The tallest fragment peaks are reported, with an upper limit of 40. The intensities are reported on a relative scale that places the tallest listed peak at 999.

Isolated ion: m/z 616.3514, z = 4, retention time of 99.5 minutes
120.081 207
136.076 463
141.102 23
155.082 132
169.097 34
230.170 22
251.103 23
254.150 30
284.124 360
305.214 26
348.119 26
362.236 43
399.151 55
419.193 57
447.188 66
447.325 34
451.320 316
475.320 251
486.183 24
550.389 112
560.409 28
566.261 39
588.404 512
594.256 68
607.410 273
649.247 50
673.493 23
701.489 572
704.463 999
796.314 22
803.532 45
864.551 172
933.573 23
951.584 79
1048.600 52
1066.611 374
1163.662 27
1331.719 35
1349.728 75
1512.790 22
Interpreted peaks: 704.463 y4, 701.489 b4, 588.404 b3, 136.076 imm(Y), 1066.611 b7, 284.124 internal DPA, 451.320 y1, 607.410 y3, 475.320 b2, 120.081 imm(F), 864.551 b5, 155.082 internal PG, 550.389 y2, 951.584 b6, 1349.728 b10, 594.256 internal PADYF, 447.188 internal PADY, 399.151 internal DPAD, 1048.600 b7-H2O, 803.532 y5, 362.236 b1, 1331.719 b10-H2O, 169.097 internal PA, 447.325 a2, 254.150 internal VPG, 560.409 a3, 1163.662 b8, 305.214 whole tag, 251.103 internal YS, 141.102 internal PA-CO, 673.493 a4, 933.573 b6-H2O, 1512.790 b11
Possible identities: {"[TMTpro]-GIILYSDPADYFVPGVK[TMTpro]": "99%"}
Error: +0.4 ppm | Share of listed intensity explained: 96% | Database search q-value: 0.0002 | Protein: Glutamate carboxypeptidase 2 (Folh1, P70627) | Residues: 226-242 | Protein's organism: Rattus norvegicus | Observed mass: 2461.376 Da | Residues the ladder does not order: A9-D10

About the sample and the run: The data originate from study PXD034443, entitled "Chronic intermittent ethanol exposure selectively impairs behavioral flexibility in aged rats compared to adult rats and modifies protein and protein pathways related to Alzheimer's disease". The origin of the sample is Rattus norvegicus. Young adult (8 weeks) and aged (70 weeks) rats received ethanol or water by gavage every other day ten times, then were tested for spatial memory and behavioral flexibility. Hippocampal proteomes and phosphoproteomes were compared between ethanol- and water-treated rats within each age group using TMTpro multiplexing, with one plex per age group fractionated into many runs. Sample details: material: hippocampus; time: young adult (8 weeks old at start); tmt mix: ethanol gavage and water gavage rats; fraction: 12. The sample was digested using trypsin. The measurements were made on Q Exactive HF.